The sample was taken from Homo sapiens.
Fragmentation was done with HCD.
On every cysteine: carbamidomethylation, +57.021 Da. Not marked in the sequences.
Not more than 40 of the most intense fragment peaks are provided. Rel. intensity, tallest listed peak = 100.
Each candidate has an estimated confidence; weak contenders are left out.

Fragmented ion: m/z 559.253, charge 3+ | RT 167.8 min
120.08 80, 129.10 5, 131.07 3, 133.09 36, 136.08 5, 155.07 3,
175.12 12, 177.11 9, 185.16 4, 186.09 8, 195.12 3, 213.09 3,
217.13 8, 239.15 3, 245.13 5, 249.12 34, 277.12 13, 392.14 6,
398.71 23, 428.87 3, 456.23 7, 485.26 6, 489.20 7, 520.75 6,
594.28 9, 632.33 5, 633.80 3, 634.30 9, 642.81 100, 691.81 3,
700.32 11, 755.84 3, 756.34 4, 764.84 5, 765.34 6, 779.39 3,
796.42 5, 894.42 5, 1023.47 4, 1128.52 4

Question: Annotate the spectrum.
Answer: 642.81 -> y10++, 120.08 -> Imm-F, 249.12 -> a2+, 398.71 -> y6++, 277.12 -> b2+, 175.12 -> y1+, 700.32 -> y11++, 594.28 -> y9++, 634.30 -> y10-NH3++, 217.13 -> internal PF-CO, 489.20 -> b4+, 456.23 -> y7++, 520.75 -> y8++, 765.34 -> y12++ isotope, 392.14 -> b3+, 485.26 -> y4-NH3+, 894.42 -> y7-NH3+, 796.42 -> y6+, 764.84 -> y12++, 632.33 -> y5-NH3+, 245.13 -> internal PF, 1023.47 -> y8-NH3+, 756.34 -> y12-NH3++, 779.39 -> y6-NH3+, 691.81 -> y11-NH3++, 633.80 -> y10-H2O++, 213.09 -> internal DP, 755.84 -> y12-H2O++, 428.87 -> y10+++

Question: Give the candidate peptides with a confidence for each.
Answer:
1. FEDPFEDFFGNRR, 0.99